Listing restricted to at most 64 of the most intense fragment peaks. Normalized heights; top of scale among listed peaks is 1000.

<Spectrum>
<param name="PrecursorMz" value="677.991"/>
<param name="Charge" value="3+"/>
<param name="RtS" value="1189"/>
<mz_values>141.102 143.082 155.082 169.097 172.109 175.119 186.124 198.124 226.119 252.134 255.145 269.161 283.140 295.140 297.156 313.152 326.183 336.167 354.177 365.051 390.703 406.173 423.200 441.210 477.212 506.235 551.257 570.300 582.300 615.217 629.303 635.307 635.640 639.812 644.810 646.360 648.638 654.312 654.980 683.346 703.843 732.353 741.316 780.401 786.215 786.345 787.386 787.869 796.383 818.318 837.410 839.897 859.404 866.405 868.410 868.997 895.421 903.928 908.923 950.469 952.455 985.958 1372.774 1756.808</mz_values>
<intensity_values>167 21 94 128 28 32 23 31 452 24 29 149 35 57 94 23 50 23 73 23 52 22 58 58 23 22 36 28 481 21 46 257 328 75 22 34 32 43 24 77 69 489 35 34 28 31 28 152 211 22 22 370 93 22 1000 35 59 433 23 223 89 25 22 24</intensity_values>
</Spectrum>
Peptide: AGPAGSQGQDGRP(+15.99)GPP(+15.99)GPSGPR
ID confidence: 75%
Competing matches: something else 25%
Observed mass: 2030.951 Da
Ions assigned: 141.102 int(PA-CO); 155.082 int(GP); 169.097 int(PA); 175.119 y1; 198.124 a3; 226.119 b3; 255.145 y2-NH3; 269.161 a4; 283.140 int(GPAG); 297.156 b4; 313.152 int(PAGS); 326.183 a5; 336.167 b5-H2O; 354.177 b5; 390.703 y8(2+); 423.200 b6-H2O; 441.210 b6; 551.257 b7-H2O; 570.300 y6; 582.300 y12(2+); 635.307 y20(3+); 635.640 y20(3+)+i; 639.812 y13(2+); 654.312 y21(3+); 683.346 y7; 703.843 y14(2+); 732.353 y15(2+); 780.401 y8; 787.869 y16-NH3(2+); 796.383 y16(2+); 839.897 y17(2+); 859.404 y18-H2O(2+); 868.410 y18(2+); 895.421 y19-NH3(2+); 903.928 y19(2+); 950.469 y10; 952.455 y20(2+)

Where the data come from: The material is from Sparus aurata. Protease for the digest: trypsin. Tandem mass spectra were obtained on Q Exactive.